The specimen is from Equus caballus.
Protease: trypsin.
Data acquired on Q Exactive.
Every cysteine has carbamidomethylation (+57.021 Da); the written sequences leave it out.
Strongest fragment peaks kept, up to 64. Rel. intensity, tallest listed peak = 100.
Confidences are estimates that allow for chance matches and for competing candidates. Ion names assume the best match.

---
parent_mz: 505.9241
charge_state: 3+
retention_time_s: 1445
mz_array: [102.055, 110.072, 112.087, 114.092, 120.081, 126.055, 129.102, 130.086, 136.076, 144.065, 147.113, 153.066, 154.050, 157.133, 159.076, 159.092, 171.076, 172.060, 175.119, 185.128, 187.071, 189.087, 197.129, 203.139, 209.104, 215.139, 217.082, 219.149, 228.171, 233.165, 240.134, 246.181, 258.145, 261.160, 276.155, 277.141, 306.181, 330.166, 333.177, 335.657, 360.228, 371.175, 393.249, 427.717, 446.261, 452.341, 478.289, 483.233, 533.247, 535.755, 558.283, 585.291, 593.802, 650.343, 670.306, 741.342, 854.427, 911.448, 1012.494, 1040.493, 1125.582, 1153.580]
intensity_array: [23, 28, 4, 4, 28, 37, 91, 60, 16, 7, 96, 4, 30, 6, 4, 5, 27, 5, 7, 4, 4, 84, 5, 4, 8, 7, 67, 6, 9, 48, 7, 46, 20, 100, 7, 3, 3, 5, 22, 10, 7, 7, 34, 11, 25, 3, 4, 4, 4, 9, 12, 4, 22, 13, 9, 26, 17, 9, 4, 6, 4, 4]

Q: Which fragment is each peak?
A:
- 147.113: y1
- 129.102: y1-H2O
- 189.087: a2
- 217.082: b2
- 130.086: y1-NH3
- 120.081: immonium F
- 110.072: immonium H
- 446.261: y4
- 102.055: immonium E
- 333.177: y3
- 593.802: y10²⁺
- 258.145: y2-H2O
- 650.343: y11²⁺
- 558.283: y9²⁺
- 535.755: b9²⁺
- 209.104: internal AH
- 276.155: y2
- 157.133: internal IA-CO
- 330.166: b3
- 185.128: internal IA
- 159.076: internal GE-CO
- 112.087: immonium R-NH3
- 187.071: internal GE
- 478.289: internal IAHR
- 585.291: y10-NH3²⁺
- 533.247: internal RFND

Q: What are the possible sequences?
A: SEIAHRFNDLGEK
ID confidence: 0.99
Other candidates: n/a